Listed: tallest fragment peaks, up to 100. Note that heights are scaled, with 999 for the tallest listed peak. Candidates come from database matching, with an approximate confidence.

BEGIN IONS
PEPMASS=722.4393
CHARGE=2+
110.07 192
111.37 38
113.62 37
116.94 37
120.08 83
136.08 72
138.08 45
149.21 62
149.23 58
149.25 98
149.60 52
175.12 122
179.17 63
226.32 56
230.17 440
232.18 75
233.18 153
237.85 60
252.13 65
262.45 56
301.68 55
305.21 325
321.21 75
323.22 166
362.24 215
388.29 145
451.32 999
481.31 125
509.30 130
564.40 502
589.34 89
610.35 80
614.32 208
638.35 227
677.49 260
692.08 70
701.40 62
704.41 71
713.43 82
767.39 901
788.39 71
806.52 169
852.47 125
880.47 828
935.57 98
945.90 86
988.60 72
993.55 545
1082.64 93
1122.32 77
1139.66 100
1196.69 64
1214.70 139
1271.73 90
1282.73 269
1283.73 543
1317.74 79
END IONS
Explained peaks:
| m/z | ion |
|---|---|
| 120.08 | imm(F) |
| 305.21 | cleaved tag |
| 362.24 | b1 |
| 451.32 | y1 |
| 481.31 | a2 |
| 509.30 | b2 |
| 564.40 | y2 |
| 610.35 | a3 |
| 638.35 | b3 |
| 677.49 | y3 |
| 713.43 | p-H2O++ |
| 767.39 | b4 |
| 806.52 | y4 |
| 852.47 | a5 |
| 880.47 | b5 |
| 935.57 | y5 |
| 993.55 | b6 |
| 1082.64 | y6 |
Peptide matches:
#1 (+304.21)-GFEEIIK(+304.21) (confidence 99%)
Theoretical neutral mass: 1442.8630 Da; Error: +0.7 ppm; Bond coverage: 6 of 6; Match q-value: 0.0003

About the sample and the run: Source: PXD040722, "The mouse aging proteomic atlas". Sample organism: Mus musculus. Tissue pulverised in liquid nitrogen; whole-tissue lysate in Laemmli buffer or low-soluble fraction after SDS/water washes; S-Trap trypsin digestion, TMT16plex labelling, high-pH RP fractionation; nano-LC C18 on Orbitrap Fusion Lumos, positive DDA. Recorded for this sample: strain: C57BL/6J; genotype: wild type; mixed in run: ages 6, 15, 24 and 30 months. The digestion used trypsin. What were the spectra measured on? Orbitrap Fusion Lumos.